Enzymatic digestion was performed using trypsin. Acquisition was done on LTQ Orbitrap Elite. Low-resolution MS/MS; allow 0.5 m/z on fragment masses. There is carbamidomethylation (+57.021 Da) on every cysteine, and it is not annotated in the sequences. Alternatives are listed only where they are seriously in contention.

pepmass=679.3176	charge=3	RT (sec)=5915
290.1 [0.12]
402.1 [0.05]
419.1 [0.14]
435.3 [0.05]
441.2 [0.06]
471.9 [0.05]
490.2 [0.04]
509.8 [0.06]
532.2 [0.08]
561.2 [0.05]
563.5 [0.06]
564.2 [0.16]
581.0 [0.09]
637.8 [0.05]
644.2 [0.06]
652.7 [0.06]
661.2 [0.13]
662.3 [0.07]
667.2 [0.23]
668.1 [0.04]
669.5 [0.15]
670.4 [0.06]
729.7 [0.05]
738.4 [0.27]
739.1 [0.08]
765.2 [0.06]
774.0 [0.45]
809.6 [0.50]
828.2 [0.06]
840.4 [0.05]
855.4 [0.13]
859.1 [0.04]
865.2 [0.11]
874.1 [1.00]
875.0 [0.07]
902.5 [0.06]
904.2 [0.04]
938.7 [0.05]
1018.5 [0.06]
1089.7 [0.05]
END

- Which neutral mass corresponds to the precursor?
  By the relation M = (m/z − 1.00728) × 3, M is 2034.931 Da.

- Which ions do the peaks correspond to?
  532.2	y5
669.5	y6 +H
855.4	y7 +W
581.0	y10(2+) +AAY
738.4	y13(2+) +TTI
774.0	y14(2+) +A
809.6	y15(2+) +A
874.1	y16(2+) +E
938.7	y17(2+) +E
290.1	b2 +CE
419.1	b3 +E
490.2	b4 +A
561.2	b5 +A
865.2	y16-H2O(2+)
644.2	b6-H2O
670.4	y6 isotope

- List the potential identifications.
  CEEAATTIAAYWHGTQAR
How sure: 0.99

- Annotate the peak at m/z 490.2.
  m/z 490.2 is identified as b4, representing the first 4 residues (CEEA), charge 1+.

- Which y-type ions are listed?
  y5, y6, y7, y10, y13, y14, y15, y16 and y17.

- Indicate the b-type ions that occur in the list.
  b2, b3, b4 and b5.

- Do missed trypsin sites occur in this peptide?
  Zero.